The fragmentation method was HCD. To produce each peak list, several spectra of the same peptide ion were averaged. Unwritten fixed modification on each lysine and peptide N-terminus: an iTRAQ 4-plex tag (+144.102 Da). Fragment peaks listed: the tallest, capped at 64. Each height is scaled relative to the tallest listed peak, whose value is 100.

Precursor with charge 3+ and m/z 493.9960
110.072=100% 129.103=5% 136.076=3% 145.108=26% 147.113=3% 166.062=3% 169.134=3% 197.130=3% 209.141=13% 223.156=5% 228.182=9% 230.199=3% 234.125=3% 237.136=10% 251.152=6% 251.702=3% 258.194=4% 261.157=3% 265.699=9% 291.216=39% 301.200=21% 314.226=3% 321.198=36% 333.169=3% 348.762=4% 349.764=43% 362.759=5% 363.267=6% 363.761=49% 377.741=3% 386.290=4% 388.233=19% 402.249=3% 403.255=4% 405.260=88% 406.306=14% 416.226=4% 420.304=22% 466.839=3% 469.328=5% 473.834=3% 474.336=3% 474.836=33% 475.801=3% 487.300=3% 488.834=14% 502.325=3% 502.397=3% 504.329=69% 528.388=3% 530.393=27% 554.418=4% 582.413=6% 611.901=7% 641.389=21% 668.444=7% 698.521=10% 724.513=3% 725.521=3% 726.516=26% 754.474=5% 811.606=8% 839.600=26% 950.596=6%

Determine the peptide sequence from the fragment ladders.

With a charge of 3+, the precursor at m/z 493.9960 amounts to 1478.966 Da as a neutral molecule.

From a start of water plus a proton (19.018), the y ions read from the C-terminal end:
y1 291.216: +272.198 = K(+144.10)
y2 405.260: +114.044 = N
y3 504.329: +99.069 = V
y4 641.389: +137.060 = H
y5 754.474: +113.085 = L/I
y7 950.596: +196.122 = a gap consistent with P + V
From: last y ion; to: whole peptide (MH+); difference: 529.38 = a gap consistent with K(+144.10) + L/I, after taking off the terminal +144.10

b ions read from the N-terminal end; the starting point is a proton (1.007):
b1 258.194: +257.187 = L/I with the terminal +144.10
b2 530.393: +272.199 = K(+144.10)
b4 726.516: +196.123 = a gap consistent with P + V
b5 839.600: +113.084 = L/I

Sequence with mass gaps: LK[196.123 Da]LHVNK. Leu and Ile weigh the same, so both are written L.

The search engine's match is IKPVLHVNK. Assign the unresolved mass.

PV accounts for the 196.123 gap (calc. 196.121).
The whole peptide comes to 1478.966 Da, against 1478.966 measured.

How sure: 0.99
Annotation:
291.216	y1
405.260	y2
504.329	y3
641.389	y4
321.198	y4^2
754.474	y5
377.741	y5^2
950.596	y7
475.801	y7^2
611.901	y8^2
258.194	b1
530.393	b2
265.699	b2^2
314.226	b3^2
726.516	b4
363.761	b4^2
839.600	b5
420.304	b5^2
488.834	b6^2
388.233	y2-17
487.300	y3-17
230.199	a1
502.397	a2
698.521	a4
811.606	a5
169.134	int. PV-28
197.130	int. PV
209.141	int. HV-28
223.156	int. LH-28
237.136	int. HV
251.152	int. LH
469.328	int. KPV
582.413	int. KPVL
110.072	imm H
145.108	whole tag